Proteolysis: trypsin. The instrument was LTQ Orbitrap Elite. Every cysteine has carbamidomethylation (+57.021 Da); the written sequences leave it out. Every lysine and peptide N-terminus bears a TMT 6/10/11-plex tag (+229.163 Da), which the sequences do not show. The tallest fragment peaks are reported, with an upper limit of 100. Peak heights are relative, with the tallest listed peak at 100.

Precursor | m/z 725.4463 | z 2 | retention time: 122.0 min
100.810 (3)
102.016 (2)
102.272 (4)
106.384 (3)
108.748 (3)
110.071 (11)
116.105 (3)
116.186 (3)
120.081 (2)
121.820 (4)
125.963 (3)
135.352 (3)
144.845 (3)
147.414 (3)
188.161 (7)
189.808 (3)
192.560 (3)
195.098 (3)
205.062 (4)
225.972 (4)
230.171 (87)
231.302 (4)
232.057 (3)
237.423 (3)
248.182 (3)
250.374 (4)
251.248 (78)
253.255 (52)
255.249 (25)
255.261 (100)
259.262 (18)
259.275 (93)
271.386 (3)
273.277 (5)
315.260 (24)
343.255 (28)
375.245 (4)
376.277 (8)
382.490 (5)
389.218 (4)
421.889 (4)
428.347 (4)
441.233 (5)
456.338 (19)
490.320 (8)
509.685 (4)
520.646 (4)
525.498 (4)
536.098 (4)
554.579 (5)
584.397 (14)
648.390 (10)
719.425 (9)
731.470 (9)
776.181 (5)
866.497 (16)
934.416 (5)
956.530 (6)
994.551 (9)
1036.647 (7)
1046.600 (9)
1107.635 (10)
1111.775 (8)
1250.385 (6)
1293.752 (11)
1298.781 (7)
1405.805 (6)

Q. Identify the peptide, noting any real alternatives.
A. ILQFAASNK
P(correct): 99%

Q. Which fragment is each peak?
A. 120.081 = immonium F; 230.171 = intact tag; 315.260 = a1; 343.255 = b1; 376.277 = y1; 389.218 = internal LQF; 428.347 = a2; 456.338 = b2; 490.320 = y2; 584.397 = b3; 648.390 = y4; 719.425 = y5; 731.470 = b4; 866.497 = y6; 994.551 = y7; 1107.635 = y8

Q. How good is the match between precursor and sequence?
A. Expected m/z 725.4451; deviation +1.6 ppm.

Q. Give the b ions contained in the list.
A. b1, b2, b3 and b4.

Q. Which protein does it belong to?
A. Ras GTPase-activating-like protein IQGAP1 (MGAL_10B071058, A0A8B6EJ05), residues 1230 to 1238.